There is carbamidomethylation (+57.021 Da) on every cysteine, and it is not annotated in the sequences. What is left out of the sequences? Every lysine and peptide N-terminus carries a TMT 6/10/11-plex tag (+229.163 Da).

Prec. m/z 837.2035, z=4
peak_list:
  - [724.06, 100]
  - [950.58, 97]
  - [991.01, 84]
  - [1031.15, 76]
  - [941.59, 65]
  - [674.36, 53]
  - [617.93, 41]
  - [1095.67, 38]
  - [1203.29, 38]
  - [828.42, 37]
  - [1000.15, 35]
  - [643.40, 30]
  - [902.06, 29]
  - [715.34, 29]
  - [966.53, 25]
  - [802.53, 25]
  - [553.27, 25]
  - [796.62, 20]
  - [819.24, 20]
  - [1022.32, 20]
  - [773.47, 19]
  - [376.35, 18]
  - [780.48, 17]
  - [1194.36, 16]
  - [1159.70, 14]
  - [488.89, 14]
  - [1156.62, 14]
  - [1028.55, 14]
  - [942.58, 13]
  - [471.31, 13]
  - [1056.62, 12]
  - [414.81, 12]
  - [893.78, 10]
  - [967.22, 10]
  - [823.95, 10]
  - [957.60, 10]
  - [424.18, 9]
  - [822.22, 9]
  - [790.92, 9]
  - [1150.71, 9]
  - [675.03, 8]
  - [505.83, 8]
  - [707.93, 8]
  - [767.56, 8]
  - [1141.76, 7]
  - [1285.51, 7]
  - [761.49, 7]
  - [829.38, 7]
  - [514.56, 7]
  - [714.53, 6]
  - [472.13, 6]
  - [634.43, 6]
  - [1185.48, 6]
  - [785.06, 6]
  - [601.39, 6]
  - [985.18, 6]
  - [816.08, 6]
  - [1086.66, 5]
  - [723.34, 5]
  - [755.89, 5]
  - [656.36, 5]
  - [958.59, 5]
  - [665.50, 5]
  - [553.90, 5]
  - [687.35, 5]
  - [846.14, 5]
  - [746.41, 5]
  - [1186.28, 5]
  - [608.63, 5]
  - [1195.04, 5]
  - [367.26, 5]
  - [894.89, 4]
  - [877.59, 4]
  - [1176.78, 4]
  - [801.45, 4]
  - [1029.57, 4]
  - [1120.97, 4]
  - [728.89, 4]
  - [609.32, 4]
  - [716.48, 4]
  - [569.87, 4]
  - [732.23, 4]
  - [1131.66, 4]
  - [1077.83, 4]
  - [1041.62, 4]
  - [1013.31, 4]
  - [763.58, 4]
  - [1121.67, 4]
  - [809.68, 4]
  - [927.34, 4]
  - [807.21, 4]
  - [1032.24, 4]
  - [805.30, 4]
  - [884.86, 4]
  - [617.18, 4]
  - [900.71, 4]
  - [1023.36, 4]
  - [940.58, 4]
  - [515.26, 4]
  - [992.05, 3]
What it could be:
- ELENLLSQEEEENIVLEEENKK, probability 99%
Theoretical neutral mass: 3344.7807 Da; Mass error: +1.2 ppm; Share of listed intensity explained: 63%; Backbone bonds with an ion: 16 of 21; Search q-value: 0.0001; From protein: Golgin subfamily B member 1 (GOLGB1, Q14789); Location: 2412-2433; Observed mass: 3344.785 Da; Residues whose order the peaks leave open: E1-E3, E12-N13, E19-K21
Peak identities: 376.35 -> y1; 488.89 -> y4(2+); 553.27 -> y5(2+); 601.39 -> b3; 617.93 -> y6(2+); 674.36 -> y7(2+); 715.34 -> b4; 724.06 -> y8(2+); 773.47 -> y15(3+); 780.48 -> y9(2+); 802.53 -> y16(3+); 828.42 -> b5; 829.38 -> b5 13C; 893.78 -> b13(2+) or y11-NH3(2+); 902.06 -> y11(2+); 941.59 -> b6; 942.58 -> b6 13C; 950.58 -> b14(2+); 957.60 -> y12-H2O(2+); 966.53 -> y12(2+); 1000.15 -> b15(2+); 1028.55 -> b7; 1029.57 -> b7 13C; 1031.15 -> y13(2+); 1056.62 -> b16(2+); 1095.67 -> y14(2+); 1150.71 -> y15-H2O(2+); 1156.62 -> b8; 1159.70 -> y15(2+); 1194.36 -> y16-H2O(2+); 1203.29 -> y16(2+)

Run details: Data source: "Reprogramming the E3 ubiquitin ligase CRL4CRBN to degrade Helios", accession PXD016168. The origin of the sample is Homo sapiens. Proteins were proteolysed with trypsin. MS instrument: Orbitrap Fusion Lumos | fragmentation: CID. Low-resolution MS/MS; allow 0.5 m/z on fragment masses.